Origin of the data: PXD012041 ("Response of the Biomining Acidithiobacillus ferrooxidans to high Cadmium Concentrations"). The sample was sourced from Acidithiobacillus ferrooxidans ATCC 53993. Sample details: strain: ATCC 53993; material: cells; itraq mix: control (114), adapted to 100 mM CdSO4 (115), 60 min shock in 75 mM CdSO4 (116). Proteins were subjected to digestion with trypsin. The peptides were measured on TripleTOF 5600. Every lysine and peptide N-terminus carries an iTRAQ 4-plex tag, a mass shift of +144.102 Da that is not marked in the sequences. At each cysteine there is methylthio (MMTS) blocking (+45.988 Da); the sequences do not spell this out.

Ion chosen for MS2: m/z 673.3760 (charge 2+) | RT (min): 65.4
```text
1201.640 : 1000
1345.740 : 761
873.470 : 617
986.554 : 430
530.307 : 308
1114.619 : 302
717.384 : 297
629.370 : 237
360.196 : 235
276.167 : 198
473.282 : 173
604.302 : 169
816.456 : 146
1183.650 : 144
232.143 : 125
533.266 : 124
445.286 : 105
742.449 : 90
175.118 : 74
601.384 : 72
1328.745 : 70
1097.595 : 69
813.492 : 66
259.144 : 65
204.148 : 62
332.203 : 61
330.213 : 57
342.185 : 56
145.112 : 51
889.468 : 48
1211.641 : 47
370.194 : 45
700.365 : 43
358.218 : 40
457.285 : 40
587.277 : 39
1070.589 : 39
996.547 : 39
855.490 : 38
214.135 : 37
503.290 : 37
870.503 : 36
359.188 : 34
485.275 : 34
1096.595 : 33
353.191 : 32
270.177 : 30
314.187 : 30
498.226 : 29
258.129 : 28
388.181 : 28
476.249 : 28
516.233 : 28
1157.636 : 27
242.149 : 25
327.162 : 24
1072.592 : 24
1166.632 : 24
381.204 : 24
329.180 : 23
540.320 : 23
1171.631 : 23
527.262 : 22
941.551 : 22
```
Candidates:
#1 SQLGVLAGAETR | 99%
Mods: only the fixed ones
Molecular formula: C54[13C]3H100N17[15N]O19
Theoretical neutral mass: 1344.7483 Da
Matched intensity: 60%
Bond coverage: 11 of 11
Protein's organism: Acidithiobacillus ferrooxidans
Precursor neutral mass: 1344.737 Da
Stretches of unproven order: none
Peak labels:
```text
1201.640 : 1000 = ?
1345.740 : 761 = ?
873.470 : 617 = y9
986.554 : 430 = y10
530.307 : 308 = b4
1114.619 : 302 = y11
717.384 : 297 = y7
629.370 : 237 = b5
360.196 : 235 = b2
276.167 : 198 = y2
473.282 : 173 = b3
604.302 : 169 = y6
816.456 : 146 = y8
1183.650 : 144 = ?
232.143 : 125 = b1
533.266 : 124 = y5
445.286 : 105 = a3
742.449 : 90 = b6
175.118 : 74 = y1
601.384 : 72 = ?
1328.745 : 70 = ?
1097.595 : 69 = y11-NH3
813.492 : 66 = b7
259.144 : 65 = y2-NH3
204.148 : 62 = a1
332.203 : 61 = a2
330.213 : 57 = ?
342.185 : 56 = b2-H2O
145.112 : 51 = ?
889.468 : 48 = ?
1211.641 : 47 = ?
370.194 : 45 = ?
700.365 : 43 = y7-NH3
358.218 : 40 = ?
457.285 : 40 = ?
587.277 : 39 = y6-NH3
1070.589 : 39 = b10
996.547 : 39 = ?
855.490 : 38 = ?
214.135 : 37 = ?
503.290 : 37 = ?
870.503 : 36 = b8
359.188 : 34 = ?
485.275 : 34 = y10-NH3++
1096.595 : 33 = y11-H2O
353.191 : 32 = ?
270.177 : 30 = ?
314.187 : 30 = ?
498.226 : 29 = ?
258.129 : 28 = ?
388.181 : 28 = y3-NH3
476.249 : 28 = y4
516.233 : 28 = y5-NH3
1157.636 : 27 = ?
242.149 : 25 = internal QL
327.162 : 24 = ?
1072.592 : 24 = ?
1166.632 : 24 = ?
381.204 : 24 = ?
329.180 : 23 = ?
540.320 : 23 = ?
1171.631 : 23 = b11
527.262 : 22 = ?
941.551 : 22 = b9
```